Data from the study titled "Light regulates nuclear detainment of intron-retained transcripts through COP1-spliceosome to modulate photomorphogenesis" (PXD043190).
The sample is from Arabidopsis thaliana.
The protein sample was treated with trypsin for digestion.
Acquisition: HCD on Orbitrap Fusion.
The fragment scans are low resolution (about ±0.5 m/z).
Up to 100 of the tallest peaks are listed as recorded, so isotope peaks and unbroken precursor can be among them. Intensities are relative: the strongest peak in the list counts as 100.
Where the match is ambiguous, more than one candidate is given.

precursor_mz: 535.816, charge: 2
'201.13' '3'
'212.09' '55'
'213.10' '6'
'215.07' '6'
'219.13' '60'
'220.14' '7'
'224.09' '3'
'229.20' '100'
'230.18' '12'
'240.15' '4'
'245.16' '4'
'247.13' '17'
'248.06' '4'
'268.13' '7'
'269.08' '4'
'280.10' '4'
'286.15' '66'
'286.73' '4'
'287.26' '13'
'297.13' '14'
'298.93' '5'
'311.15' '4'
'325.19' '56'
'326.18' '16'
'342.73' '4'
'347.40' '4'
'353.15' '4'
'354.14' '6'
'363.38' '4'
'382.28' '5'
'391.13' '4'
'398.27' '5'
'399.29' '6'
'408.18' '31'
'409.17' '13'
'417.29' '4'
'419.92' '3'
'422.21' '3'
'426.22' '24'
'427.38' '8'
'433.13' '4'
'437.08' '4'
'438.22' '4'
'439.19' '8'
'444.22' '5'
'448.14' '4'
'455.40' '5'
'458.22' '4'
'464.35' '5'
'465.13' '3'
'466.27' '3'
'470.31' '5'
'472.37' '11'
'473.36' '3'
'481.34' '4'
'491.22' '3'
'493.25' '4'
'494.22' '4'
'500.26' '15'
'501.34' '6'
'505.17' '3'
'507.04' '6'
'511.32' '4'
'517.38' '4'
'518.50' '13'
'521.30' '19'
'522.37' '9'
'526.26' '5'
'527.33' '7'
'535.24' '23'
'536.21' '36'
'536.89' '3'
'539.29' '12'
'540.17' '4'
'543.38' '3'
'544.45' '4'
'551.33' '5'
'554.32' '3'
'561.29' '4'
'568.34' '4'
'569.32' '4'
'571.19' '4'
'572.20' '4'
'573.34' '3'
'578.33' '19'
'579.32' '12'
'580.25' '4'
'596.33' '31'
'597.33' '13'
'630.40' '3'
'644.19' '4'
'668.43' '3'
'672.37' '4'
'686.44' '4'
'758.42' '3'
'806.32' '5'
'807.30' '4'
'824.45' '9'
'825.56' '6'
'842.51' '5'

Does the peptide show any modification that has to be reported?
No, none.

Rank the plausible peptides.
FVPNITIGPL - very high, 99%

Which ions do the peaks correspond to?
219.13: a2
229.20: y2
247.13: b2
286.15: y3
399.29: y4
458.22: b4
500.26: y5
501.34: y5 iso1
554.32: b5-NH3
672.37: b6
824.45: y8
842.51: b8

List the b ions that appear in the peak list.
b2, b4, b6 and b8.